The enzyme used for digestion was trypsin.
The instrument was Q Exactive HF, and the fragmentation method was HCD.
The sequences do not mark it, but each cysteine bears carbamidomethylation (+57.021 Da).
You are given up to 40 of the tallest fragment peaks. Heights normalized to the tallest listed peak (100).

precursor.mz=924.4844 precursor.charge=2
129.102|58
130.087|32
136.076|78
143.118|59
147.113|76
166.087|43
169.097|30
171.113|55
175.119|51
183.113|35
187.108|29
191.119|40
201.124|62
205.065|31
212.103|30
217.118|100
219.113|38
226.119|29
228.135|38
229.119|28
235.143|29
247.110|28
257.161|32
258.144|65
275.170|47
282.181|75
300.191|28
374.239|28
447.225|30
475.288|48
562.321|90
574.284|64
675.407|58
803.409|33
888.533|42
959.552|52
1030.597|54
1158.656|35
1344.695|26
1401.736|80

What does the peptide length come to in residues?
Its length is 18 residues.

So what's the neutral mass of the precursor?
The m/z less the proton mass (1.00728), all multiplied by 2, is 1846.954 Da.

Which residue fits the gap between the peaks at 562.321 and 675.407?
That is a gap of 113.086, so it matches leucine or isoleucine (L/I) (residue mass 113.084).

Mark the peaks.
y1 = 147.113 | y2 = 275.170 | y3 = 374.239 | y4 = 475.288 | y5 = 562.321 | y6 = 675.407 | y8 = 888.533 | y9 = 959.552 | y10 = 1030.597 | y11 = 1158.656 | y13 = 1344.695 | y14 = 1401.736 | b2 = 201.124 | b3 = 300.191 | b4 = 447.225 | y1-H2O = 129.102 | y1-NH3 = 130.087 | y2-H2O = 257.161 | y2-NH3 = 258.144 | b2-H2O = 183.113 | b3-H2O = 282.181 | int. SV-H2O = 169.097 | int. SV = 187.108 | int. M(ox)G = 205.065 | int. VQ = 228.135 | int. VM(ox) = 247.110

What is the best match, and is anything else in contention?
ISVM(ox)GGEQAANVLSTVQK
Confidence: near certain

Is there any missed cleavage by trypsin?
Zero.

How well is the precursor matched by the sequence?
The calculated value is m/z 924.4802, and the resulting error is +4.5 ppm.

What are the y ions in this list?
y1, y2, y3, y4, y5, y6, y8, y9, y10, y11, y13 and y14.

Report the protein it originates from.
Probable methylcrotonoyl-CoA carboxylase beta chain, mitochondrial (mccc-2, P34385, Caenorhabditis elegans), residues 515 to 532.